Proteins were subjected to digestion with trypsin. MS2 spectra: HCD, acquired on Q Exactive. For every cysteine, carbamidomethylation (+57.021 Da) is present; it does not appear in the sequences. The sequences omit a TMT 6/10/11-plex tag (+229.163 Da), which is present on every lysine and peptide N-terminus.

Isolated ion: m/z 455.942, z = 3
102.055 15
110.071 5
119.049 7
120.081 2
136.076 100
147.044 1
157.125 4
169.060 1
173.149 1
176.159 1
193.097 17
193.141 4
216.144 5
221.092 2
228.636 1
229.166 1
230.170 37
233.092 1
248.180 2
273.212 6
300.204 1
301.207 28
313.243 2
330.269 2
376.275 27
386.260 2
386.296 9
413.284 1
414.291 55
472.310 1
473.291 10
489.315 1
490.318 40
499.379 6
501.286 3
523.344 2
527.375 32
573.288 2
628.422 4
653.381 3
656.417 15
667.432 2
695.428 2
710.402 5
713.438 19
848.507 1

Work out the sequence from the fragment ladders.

Given a precursor m/z of 455.942 and a charge of 3+, the neutral mass equals 1364.804 Da.

y series, C-terminal residue first, counted from water plus a proton (19.018):
y1 376.275: +357.257 = K(+229.16)
y2 490.318: +114.043 = N
y3 653.381: +163.063 = Y
y4 710.402: +57.021 = G
Final y -> MH+: 655.41 = a stretch that the mass alone does not identify

Beginning at a proton (1.007), read the b ions from the N-terminus:
b1 301.207: +300.200 = A with the terminal +229.16
b2 414.291: +113.084 = L/I
b3 527.375: +113.084 = L/I
b4 656.417: +129.042 = E
b5 713.438: +57.021 = G
Between the last b ion and the whole peptide (MH+ - H2O): 634.36 = a stretch that the mass alone does not identify

The spectrum is assigned to ALLEGYNK, calculated mass 1364.807 Da. The ladders do not distinguish L from I.

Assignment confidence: firm, 99%
Fragment annotation: immonium E = 102.055 | immonium Y = 136.076 | int(GY-CO) = 193.097 | int(GY) = 221.092 | whole tag = 230.170 | a1 = 273.212 | b1 = 301.207 | y1 = 376.275 | a2 = 386.296 | b2 = 414.291 | y2-H2O = 472.310 | y2-NH3 = 473.291 | y2 = 490.318 | a3 = 499.379 | b3 = 527.375 | a4 = 628.422 | y3 = 653.381 | b4 = 656.417 | b5-H2O = 695.428 | y4 = 710.402 | b5 = 713.438